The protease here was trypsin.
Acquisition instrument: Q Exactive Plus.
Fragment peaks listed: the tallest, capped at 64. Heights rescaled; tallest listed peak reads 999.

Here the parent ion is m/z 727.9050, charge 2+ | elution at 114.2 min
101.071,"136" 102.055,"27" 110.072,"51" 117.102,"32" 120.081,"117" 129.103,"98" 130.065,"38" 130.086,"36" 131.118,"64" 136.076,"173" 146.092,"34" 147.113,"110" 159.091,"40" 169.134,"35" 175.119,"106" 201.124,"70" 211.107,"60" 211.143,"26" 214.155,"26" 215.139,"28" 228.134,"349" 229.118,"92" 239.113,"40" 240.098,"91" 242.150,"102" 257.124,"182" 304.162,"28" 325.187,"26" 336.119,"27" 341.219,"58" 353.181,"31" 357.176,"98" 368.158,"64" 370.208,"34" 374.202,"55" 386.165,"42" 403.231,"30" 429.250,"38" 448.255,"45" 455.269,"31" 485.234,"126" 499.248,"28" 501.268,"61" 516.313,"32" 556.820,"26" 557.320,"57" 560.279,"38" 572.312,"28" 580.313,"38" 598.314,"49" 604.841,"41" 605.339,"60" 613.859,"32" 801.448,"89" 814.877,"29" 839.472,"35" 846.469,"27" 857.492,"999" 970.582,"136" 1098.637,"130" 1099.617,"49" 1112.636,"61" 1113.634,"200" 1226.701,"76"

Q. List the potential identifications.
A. VEQQIPMLLVER (prob. 99%)

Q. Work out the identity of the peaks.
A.
175.119: y(1)
304.162: y(2)
403.231: y(3)
516.313: y(4)
857.492: y(7)
429.250: y(7)^2
970.582: y(8)
1098.637: y(9)
1226.701: y(10)
613.859: y(10)^2
229.118: b(2)
357.176: b(3)
485.234: b(4)
598.314: b(5)
839.472: y(7)-H2O
604.841: y(10)-H2O^2
605.339: y(10)-NH3^2
211.107: b(2)-H2O
580.313: b(5)-H2O
201.124: a(2)
211.143: int(IP)
214.155: int(QI-CO)
242.150: int(QI)
257.124: int(QQ)
368.158: int(EQQ-H2O)
370.208: int(QQI)
386.165: int(EQQ)
455.269: int(IPML)
499.248: int(EQQI)
101.071: imm Q
102.055: imm E